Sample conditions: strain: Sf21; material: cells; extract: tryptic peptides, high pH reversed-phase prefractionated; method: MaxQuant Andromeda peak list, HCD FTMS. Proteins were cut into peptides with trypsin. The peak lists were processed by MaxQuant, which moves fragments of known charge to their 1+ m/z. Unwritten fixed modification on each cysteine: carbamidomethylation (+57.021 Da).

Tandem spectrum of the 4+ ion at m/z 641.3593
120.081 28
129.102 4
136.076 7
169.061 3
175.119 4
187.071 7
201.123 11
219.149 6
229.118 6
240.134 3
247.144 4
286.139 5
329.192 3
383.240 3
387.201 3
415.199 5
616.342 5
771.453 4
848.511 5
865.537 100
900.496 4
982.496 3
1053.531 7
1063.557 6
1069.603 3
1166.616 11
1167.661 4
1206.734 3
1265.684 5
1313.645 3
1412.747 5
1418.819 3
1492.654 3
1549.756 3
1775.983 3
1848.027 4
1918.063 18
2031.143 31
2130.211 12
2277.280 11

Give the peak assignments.
865.537 [y8] | 2031.143 [y19] | 120.081 [Imm-F] | 1918.063 [y18] | 2130.211 [y20] | 2277.280 [y21] | 201.123 [int(DI-CO)] | 187.071 [b2] | 229.118 [int(DI)] | 219.149 [int(VF-CO)] | 286.139 [b3] | 616.342 [y17 3+] | 848.511 [y8-NH3] | 415.199 [b4-H2O] | 247.144 [int(VF)] | 175.119 [y1] | 169.061 [b2-H2O] | 1418.819 [y13] | 1206.734 [y11] | 1775.983 [y16] | 329.192 [y3]

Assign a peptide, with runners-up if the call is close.
EGVFVLAASNRPDIIDPAVLRPGR - 99%

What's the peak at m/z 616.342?
Ion y17 3+ is the peak at m/z 616.342: the last 17 residues (ASNRPDIIDPAVLRPGR), charge 3+.

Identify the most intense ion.
The identity of the m/z 865.537 peak is y8: the last 8 residues (PAVLRPGR), charge 1+.